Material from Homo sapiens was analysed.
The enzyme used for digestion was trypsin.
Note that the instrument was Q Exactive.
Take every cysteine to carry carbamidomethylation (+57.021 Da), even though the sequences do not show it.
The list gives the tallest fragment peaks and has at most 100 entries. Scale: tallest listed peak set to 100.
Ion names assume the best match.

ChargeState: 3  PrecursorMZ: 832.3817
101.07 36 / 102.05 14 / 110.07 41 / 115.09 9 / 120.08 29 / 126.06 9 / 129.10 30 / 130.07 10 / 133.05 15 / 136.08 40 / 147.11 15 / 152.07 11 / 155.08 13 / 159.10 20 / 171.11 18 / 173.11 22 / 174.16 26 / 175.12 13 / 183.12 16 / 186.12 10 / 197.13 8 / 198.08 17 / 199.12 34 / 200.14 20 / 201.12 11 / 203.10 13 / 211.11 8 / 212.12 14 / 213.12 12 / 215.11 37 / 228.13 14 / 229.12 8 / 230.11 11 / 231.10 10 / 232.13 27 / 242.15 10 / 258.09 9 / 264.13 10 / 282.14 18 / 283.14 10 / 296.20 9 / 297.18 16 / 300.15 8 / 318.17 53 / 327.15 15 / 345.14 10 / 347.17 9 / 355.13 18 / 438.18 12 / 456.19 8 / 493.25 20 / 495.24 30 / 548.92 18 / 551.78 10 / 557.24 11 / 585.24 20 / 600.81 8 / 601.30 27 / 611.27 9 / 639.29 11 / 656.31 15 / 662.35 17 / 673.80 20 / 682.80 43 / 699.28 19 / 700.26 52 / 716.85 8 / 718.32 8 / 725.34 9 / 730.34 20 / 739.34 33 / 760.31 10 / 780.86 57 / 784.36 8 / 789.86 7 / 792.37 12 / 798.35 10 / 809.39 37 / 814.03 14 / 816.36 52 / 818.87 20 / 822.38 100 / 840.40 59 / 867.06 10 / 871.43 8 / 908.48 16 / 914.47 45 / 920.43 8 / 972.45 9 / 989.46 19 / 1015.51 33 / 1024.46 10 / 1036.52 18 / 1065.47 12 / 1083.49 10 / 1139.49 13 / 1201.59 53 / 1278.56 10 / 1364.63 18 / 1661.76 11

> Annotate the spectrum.
- y2, 232.13
- y7, 816.36
- b2, 228.13
- b4, 493.25
- b5, 656.31
- b7, 920.43
- b8, 1083.49
- b10 2+, 639.29
- b11 2+, 682.80
- b12 2+, 739.34
- b13 2+, 789.86
- b14 2+, 840.40
- y7-H2O, 798.35
- b2-NH3, 211.11
- b8-H2O, 1065.47
- b11-H2O 2+, 673.80
- b12-H2O 2+, 730.34
- b13-H2O 2+, 780.86
- b14-H2O, 1661.76
- a2, 200.14
- int TTP-H2O, 282.14
- int TTP, 300.15
- int TEN, 345.14
- int TPPC, 456.19
- int PPCTE, 585.24
- int PPCTEN, 699.28
- Q immonium, 101.07
- H immonium, 110.07
- Y immonium, 136.08

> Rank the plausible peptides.
- NLQHYYTYHGSLTTPPCTENV (0.99)

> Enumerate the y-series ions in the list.
y2 and y7.

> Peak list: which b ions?
b2, b4, b5, b7, b8, b10, b11, b12, b13 and b14.

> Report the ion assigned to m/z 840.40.
Identity of m/z 840.40: b14 2+ - the first 14 residues (NLQHYYTYHGSLTT), charge 2+.

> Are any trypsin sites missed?
No site was missed.